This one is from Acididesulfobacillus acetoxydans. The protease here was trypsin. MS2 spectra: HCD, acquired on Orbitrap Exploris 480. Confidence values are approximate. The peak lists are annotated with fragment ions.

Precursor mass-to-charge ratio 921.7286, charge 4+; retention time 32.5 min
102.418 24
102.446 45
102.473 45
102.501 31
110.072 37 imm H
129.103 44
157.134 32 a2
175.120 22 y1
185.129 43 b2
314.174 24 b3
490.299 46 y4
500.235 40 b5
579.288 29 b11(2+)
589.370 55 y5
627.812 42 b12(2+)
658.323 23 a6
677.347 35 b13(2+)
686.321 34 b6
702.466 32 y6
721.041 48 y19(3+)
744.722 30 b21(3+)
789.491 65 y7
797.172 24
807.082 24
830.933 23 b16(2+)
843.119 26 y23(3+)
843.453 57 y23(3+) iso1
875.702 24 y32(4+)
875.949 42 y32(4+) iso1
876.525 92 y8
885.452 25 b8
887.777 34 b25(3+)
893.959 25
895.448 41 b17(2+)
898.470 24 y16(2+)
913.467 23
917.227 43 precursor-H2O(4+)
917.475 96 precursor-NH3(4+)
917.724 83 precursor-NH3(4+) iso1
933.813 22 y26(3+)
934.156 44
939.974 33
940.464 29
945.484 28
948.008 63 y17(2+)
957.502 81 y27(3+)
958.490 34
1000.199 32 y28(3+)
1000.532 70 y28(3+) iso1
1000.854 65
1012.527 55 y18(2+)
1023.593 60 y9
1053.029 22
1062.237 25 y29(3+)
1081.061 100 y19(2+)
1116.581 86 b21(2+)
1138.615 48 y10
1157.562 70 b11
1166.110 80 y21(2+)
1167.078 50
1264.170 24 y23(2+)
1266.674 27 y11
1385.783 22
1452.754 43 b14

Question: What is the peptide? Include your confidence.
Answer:
  LAEADWKATGNPVVAHEVTNKGEQDFSSLVTTLR (0.99)